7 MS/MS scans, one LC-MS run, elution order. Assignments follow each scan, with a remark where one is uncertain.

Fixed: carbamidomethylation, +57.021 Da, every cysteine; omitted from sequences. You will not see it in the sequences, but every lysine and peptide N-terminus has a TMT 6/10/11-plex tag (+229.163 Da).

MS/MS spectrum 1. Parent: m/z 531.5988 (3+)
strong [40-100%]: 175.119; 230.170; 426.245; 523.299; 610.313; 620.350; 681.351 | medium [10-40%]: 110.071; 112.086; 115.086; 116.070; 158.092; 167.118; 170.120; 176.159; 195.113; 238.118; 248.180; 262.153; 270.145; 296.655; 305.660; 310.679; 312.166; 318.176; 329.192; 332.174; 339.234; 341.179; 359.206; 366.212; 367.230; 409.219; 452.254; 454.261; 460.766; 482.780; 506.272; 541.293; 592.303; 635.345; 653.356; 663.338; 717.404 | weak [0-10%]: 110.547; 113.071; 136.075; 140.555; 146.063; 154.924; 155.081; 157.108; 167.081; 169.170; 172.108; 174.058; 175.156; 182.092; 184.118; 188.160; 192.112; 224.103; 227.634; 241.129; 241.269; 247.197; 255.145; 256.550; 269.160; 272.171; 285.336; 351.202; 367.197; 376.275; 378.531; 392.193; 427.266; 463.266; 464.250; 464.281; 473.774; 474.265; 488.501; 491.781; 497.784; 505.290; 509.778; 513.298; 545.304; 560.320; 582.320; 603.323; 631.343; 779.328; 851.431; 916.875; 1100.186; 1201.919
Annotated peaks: 110.071 -> immonium H; 112.086 -> immonium R-17; 155.081 -> PG internal; 157.108 -> y1-18; 158.092 -> y1-17; 167.118 -> PP-28 internal; 175.119 -> y1; 184.118 -> b1(2+); 195.113 -> PP internal; 227.634 -> b2(2+); 230.170 -> tag ion; 262.153 -> y5(2+); 305.660 -> b4-98(2+); 310.679 -> y6(2+); 312.166 -> y3-17; 329.192 -> y3; 339.234 -> a1; 341.179 -> b5-98(2+); 359.206 -> y7(2+); 367.230 -> b1; 409.219 -> y4-17; 426.245 -> y4; 454.261 -> b2; 506.272 -> y5-17; 513.298 -> a3; 523.299 -> y5; 541.293 -> b3; 603.323 -> y6-17; 610.313 -> b4-98; 620.350 -> y6; 681.351 -> b5-98; 717.404 -> y7; 779.328 -> b5
Ranking:
1. HSSS(+79.97)APPPPPPGR, 90%
2. HSS(+79.97)SAPPPPPPGR, 5%
Localization is not certain.

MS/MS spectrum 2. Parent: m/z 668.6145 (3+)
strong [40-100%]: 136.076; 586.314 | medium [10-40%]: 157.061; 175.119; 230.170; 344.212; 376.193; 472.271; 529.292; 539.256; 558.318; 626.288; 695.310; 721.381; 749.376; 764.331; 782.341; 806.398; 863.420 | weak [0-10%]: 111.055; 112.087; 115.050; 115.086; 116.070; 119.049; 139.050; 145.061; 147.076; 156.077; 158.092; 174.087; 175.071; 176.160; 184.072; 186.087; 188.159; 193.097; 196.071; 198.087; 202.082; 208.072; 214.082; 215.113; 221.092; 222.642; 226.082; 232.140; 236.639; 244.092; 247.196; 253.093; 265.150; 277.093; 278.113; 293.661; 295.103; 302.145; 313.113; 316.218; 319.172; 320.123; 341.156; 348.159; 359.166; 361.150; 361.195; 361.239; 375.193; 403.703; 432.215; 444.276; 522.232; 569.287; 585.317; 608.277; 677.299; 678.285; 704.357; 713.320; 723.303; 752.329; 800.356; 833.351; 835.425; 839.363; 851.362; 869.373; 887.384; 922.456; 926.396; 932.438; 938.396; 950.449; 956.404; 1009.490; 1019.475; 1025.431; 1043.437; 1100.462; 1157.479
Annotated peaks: 112.087 -> immonium R-17; 115.050 -> GG internal; 136.076 -> immonium Y; 145.061 -> GS internal; 147.076 -> SS-28 internal; 157.061 -> SS-18 internal; 158.092 -> y1-17; 175.071 -> SS internal; 175.119 -> y1; 184.072 -> GGS-18 internal; 186.087 -> QG internal; 193.097 -> GY-28 internal; 202.082 -> GGS internal; 215.113 -> y2-17; 221.092 -> GY internal; 230.170 -> tag ion; 232.140 -> y2; 278.113 -> GGY internal; 302.145 -> y3-17; 316.218 -> a1; 319.172 -> y3; 344.212 -> b1; 348.159 -> y7-18(2+); 359.166 -> y4-17; 376.193 -> y4; 444.276 -> a2; 472.271 -> b2; 522.232 -> y5-17; 529.292 -> b3; 539.256 -> y5; 558.318 -> a4; 569.287 -> b4-17; 586.314 -> b4; 608.277 -> y6-18; 626.288 -> y6; 695.310 -> y7-18; 713.320 -> y7; 721.381 -> a5; 749.376 -> b5; 782.341 -> y8-18; 800.356 -> y8; 806.398 -> b6; 835.425 -> a7; 863.420 -> b7; 869.373 -> y9-18; 887.384 -> y9; 922.456 -> a8; 932.438 -> b8-18; 950.449 -> b8; 956.404 -> y10-98; 1019.475 -> b9-98; 1043.437 -> y11-98; 1100.462 -> y12-98; 1157.479 -> y13-98
Ranking:
1. NQGGYGGSS(+79.97)SSSSYGSGR, 40%
2. NQGGYGGSSSS(+79.97)SSYGSGR, 25%
3. NQGGYGGSSS(+79.97)SSSYGSGR, 20%
4. NQGGYGGSSSSS(+79.97)SYGSGR, 10%
Localization is not certain.

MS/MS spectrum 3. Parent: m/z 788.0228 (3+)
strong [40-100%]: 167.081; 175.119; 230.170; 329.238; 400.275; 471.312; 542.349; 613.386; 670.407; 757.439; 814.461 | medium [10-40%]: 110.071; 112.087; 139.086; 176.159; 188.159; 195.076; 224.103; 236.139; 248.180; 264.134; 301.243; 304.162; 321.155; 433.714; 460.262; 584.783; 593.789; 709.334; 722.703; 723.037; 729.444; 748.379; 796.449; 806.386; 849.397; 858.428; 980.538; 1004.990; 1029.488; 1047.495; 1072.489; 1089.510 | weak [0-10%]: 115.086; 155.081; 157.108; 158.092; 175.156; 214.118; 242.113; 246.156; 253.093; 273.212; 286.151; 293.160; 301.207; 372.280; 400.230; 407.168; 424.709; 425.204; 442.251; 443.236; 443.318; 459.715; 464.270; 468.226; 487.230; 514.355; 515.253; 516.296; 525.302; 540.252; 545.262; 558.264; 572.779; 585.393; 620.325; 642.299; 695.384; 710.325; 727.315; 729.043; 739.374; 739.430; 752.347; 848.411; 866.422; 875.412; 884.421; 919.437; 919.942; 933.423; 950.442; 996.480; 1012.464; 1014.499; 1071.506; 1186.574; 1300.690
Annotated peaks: 110.071 -> immonium H; 112.087 -> immonium R-17; 155.081 -> GP internal; 157.108 -> y1-18; 158.092 -> y1-17; 175.119 -> y1; 214.118 -> AAA internal; 224.103 -> SGP-18 internal; 230.170 -> tag ion; 242.113 -> SGP internal; 253.093 -> HD internal; 286.151 -> y2-18; 301.243 -> a1; 304.162 -> y2; 329.238 -> b1; 372.280 -> a2; 400.275 -> b2; 407.168 -> PGHD internal; 424.709 -> y7-18(2+); 425.204 -> y7-17(2+); 433.714 -> y7(2+); 442.251 -> y3-18; 443.236 -> y3-17; 443.318 -> a3; 460.262 -> y3; 468.226 -> y8-98(2+); 471.312 -> b3; 514.355 -> a4; 542.349 -> b4; 545.262 -> y10-98(2+); 558.264 -> y4-17; 585.393 -> a5; 593.789 -> y11-98(2+); 613.386 -> b5; 670.407 -> b6; 729.444 -> a7; 739.430 -> b7-18; 752.347 -> y6-17; 757.439 -> b7; 796.449 -> b8-18; 814.461 -> b8; 848.411 -> y7-18; 849.397 -> y7-17; 866.422 -> y7; 980.538 -> b10-98; 1089.510 -> y10-98; 1186.574 -> y11-98
Ranking:
1. VAAAAGSGPS(+79.97)PPGS(+79.97)PGHDRER, 99%

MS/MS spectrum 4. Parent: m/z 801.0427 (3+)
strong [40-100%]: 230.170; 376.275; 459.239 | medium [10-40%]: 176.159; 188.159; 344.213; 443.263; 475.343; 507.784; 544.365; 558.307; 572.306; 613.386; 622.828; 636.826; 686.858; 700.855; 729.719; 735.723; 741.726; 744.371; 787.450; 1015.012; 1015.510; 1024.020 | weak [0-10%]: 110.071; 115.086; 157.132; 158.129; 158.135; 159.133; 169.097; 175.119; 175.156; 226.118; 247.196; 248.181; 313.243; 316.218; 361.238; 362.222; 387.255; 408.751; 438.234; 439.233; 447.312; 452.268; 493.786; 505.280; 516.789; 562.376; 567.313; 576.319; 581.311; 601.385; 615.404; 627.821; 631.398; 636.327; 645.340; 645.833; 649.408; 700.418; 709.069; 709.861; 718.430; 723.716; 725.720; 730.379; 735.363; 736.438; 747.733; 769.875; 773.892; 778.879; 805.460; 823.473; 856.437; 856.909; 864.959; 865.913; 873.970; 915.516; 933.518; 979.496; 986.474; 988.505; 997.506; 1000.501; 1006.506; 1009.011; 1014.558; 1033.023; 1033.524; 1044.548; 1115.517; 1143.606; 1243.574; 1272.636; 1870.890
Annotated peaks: 230.170 -> tag ion; 316.218 -> a1; 344.213 -> b1; 376.275 -> y1; 408.751 -> b3(2+); 443.263 -> b4-98(2+); 459.239 -> b2; 475.343 -> y2; 507.784 -> b5-98(2+); 544.365 -> y3-18; 562.376 -> y3; 572.306 -> b6-98(2+); 631.398 -> y4-18; 636.826 -> b7-98(2+); 649.408 -> y4; 700.855 -> b8-98(2+); 718.430 -> y5-98; 744.371 -> b9-98(2+); 805.460 -> y6-98; 933.518 -> y7-98; 1014.558 -> b5-98; 1143.606 -> b6-98; 1272.636 -> b7-98
Ranking:
1. NDKS(+79.97)EEEQSS(+79.97)SSVK, 50%
2. NDKS(+79.97)EEEQS(+79.97)SSSVK, 40%
3. NDKS(+79.97)EEEQSSS(+79.97)SVK, 5%
Localization is not certain.

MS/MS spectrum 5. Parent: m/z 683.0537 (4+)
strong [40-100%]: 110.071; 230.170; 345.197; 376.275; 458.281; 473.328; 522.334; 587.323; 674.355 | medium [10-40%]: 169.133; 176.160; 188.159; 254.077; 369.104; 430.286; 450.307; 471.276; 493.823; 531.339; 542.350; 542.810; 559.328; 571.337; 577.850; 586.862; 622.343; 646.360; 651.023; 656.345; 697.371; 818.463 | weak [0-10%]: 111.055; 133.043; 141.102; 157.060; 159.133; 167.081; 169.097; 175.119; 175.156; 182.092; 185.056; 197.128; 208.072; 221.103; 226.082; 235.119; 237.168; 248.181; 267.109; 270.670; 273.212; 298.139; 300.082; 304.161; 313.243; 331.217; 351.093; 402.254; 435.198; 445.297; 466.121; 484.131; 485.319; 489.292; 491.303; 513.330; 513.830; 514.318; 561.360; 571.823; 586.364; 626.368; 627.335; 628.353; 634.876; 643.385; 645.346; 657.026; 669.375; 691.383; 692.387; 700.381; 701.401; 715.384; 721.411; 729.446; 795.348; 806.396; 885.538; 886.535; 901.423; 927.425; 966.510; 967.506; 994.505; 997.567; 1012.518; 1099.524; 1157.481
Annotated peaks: 133.043 -> immonium C(cam); 230.170 -> tag ion; 237.168 -> y2(2+); 345.197 -> b1; 376.275 -> y1; 430.286 -> a2; 445.297 -> SK internal; 450.307 -> y4-98(2+); 458.281 -> b2; 473.328 -> y2; 493.823 -> y5-98(2+); 522.334 -> y6-98(2+); 542.350 -> y3-98; 542.810 -> y5(2+); 559.328 -> a3; 586.364 -> y7-98(2+); 587.323 -> b3; 643.385 -> y8-98(2+); 646.360 -> a4; 656.345 -> b4-18; 674.355 -> b4
Ranking:
1. DLESCS(+79.97)DDDNQGSKS(+79.97)PK, 95%

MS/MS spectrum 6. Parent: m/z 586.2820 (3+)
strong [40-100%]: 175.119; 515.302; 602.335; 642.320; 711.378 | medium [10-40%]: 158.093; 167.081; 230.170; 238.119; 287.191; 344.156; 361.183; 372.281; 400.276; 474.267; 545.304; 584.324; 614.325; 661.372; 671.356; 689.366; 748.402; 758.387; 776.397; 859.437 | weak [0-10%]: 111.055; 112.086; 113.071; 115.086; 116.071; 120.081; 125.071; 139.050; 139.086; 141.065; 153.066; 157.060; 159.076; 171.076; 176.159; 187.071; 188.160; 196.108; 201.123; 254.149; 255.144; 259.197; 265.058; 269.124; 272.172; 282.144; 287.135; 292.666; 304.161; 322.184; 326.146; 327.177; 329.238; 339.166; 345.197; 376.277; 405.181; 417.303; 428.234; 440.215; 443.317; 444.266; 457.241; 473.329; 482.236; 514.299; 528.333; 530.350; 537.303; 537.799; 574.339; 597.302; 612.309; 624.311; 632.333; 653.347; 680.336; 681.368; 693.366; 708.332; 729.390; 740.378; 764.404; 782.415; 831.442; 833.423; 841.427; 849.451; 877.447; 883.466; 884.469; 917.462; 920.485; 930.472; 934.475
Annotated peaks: 112.086 -> immonium R-17; 158.093 -> y1-17; 159.076 -> GE-28 internal; 175.119 -> y1; 187.071 -> GE internal; 230.170 -> tag ion; 259.197 -> a1; 265.058 -> PS(+79.97) internal; 287.135 -> y2-17; 287.191 -> b1; 304.161 -> y2; 344.156 -> y3-17; 361.183 -> y3; 372.281 -> a2; 400.276 -> b2; 405.181 -> y7(2+); 457.241 -> y4-17; 474.267 -> y4; 515.302 -> b3; 545.304 -> y5; 574.339 -> a4; 584.324 -> b4-18; 602.335 -> b4; 614.325 -> y6-98; 661.372 -> a5; 671.356 -> b5-18; 689.366 -> b5; 711.378 -> y7-98; 748.402 -> a6; 758.387 -> b6-18; 776.397 -> b6; 782.415 -> y8-98; 849.451 -> a7; 859.437 -> b7-18; 877.447 -> b7; 883.466 -> y9-98; 884.469 -> y9-98 iso1; 930.472 -> b8-18
Ranking:
1. GLDSSSTAPS(+79.97)ALGER, 99%

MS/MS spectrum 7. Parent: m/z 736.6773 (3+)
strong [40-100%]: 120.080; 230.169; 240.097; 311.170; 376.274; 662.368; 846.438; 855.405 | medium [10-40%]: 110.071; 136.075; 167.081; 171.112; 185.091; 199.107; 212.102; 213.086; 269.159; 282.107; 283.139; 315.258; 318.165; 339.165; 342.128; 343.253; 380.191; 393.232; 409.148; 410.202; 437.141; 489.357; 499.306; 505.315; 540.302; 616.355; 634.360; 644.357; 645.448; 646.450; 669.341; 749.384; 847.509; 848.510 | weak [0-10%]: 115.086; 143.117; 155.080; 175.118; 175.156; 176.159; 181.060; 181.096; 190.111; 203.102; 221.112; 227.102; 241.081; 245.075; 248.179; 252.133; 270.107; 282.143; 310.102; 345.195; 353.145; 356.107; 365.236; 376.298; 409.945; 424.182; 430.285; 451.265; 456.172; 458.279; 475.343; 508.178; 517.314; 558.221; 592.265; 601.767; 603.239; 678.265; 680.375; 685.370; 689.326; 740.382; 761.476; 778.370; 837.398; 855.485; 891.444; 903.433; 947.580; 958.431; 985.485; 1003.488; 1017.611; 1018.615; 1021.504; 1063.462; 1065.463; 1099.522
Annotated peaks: 120.080 -> immonium F; 136.075 -> immonium Y; 230.169 -> tag ion; 315.258 -> a1; 342.128 -> PED internal; 343.253 -> b1; 376.274 -> y1; 430.285 -> b2; 456.172 -> PEDN internal; 499.306 -> b3-98; 505.315 -> y2; 603.239 -> PEDNF internal; 634.360 -> y3; 662.368 -> b4-98; 749.384 -> y4; 846.438 -> y5; 1003.488 -> b7-98
Ranking:
1. ISS(+79.97)YPEDNFPDEEK, 95%

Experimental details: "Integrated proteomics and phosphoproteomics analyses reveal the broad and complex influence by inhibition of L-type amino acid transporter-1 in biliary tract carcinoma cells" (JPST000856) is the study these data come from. The analysed material came from Homo sapiens. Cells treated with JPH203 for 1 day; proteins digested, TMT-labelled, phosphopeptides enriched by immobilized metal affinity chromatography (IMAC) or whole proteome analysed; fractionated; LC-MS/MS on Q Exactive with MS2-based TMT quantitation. The sample: strain: KKU-213; material: biliary tract cancer cells; extract: IMAC phosphopeptide enrichment. The proteins had been digested by trypsin. Source instrument: Q Exactive.